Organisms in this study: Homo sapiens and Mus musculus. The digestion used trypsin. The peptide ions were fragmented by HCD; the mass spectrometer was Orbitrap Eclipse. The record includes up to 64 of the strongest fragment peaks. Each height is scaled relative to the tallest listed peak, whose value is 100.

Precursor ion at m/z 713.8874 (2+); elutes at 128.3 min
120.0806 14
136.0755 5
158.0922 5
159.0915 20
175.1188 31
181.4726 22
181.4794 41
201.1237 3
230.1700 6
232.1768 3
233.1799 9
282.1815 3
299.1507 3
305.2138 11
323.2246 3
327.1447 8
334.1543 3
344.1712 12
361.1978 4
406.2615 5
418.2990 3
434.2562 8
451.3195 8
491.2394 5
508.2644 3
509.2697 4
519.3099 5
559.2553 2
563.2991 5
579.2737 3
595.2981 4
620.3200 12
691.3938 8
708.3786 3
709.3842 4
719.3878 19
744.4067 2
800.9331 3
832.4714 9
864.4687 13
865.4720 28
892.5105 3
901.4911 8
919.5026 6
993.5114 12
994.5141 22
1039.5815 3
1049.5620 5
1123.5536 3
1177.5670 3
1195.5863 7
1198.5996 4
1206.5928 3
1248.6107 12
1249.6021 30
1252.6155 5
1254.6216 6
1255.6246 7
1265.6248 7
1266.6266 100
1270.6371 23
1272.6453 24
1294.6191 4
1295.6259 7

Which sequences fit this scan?
(tmtpro)-EQ(deam)GVLSFWR [99%]

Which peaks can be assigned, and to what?
120.0806,imm(F)
158.0922,y1-NH3+
159.0915,imm(W)
175.1188,y1+
305.2138,intact tag
344.1712,y2-NH3+
361.1978,y2+
406.2615,a1+
434.2562,b1+
491.2394,y3-NH3+
508.2644,y3+
563.2991,b2+
595.2981,y4+
620.3200,b3+
691.3938,a4+
708.3786,y5+
719.3878,b4+
832.4714,b5+
864.4687,y7+
901.4911,b6-H2O+
919.5026,b6+
993.5114,y8+

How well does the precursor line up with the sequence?
Computed m/z 713.8861, giving +1.8 ppm error.

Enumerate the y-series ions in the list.
y1, y2, y3, y4, y5, y7 and y8.

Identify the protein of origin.
ADP/ATP translocase 2 (SLC25A5, P05141, Homo sapiens), residues 64 to 72 (other genes whose proteins hold it: 2).

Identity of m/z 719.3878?
The signal at m/z 719.3878 corresponds to b4+, namely the first 4 residues (EQGV), charge 1+.